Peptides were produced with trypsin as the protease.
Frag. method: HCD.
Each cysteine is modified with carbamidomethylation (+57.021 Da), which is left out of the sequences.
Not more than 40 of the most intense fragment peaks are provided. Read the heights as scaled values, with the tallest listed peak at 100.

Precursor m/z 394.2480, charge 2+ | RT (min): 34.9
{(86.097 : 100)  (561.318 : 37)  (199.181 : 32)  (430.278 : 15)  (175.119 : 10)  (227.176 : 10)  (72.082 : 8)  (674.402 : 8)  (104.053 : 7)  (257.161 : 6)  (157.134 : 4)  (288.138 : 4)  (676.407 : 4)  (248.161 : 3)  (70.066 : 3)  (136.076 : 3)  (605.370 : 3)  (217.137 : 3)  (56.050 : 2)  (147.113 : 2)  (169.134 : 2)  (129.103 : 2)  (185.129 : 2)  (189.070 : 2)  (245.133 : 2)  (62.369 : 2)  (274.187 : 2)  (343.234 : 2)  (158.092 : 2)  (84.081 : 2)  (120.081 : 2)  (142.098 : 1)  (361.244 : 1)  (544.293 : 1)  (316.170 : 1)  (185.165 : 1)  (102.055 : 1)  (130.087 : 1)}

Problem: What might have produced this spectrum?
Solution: LLMGVVR
Certainty: 0.99

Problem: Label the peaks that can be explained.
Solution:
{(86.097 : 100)[Imm-L/I]  (561.318 : 37)[y5]  (199.181 : 32)[a2]  (430.278 : 15)[y4]  (175.119 : 10)[y1]  (227.176 : 10)[b2]  (72.082 : 8)[Imm-V]  (674.402 : 8)[y6]  (104.053 : 7)[Imm-M]  (257.161 : 6)[y2-NH3]  (157.134 : 4)[unknown]  (288.138 : 4)[int MGV]  (676.407 : 4)[unknown]  (248.161 : 3)[unknown]  (70.066 : 3)[unknown]  (136.076 : 3)[unknown]  (605.370 : 3)[unknown]  (217.137 : 3)[int LM-CO]  (56.050 : 2)[unknown]  (147.113 : 2)[unknown]  (169.134 : 2)[unknown]  (129.103 : 2)[unknown]  (185.129 : 2)[unknown]  (189.070 : 2)[int MG]  (245.133 : 2)[int LM]  (62.369 : 2)[unknown]  (274.187 : 2)[y2]  (343.234 : 2)[unknown]  (158.092 : 2)[y1-NH3]  (84.081 : 2)[unknown]  (120.081 : 2)[unknown]  (142.098 : 1)[unknown]  (361.244 : 1)[unknown]  (544.293 : 1)[y5-NH3]  (316.170 : 1)[unknown]  (185.165 : 1)[unknown]  (102.055 : 1)[unknown]  (130.087 : 1)[unknown]}

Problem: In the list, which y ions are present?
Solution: y1, y2, y4, y5 and y6.

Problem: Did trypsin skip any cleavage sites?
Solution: None present.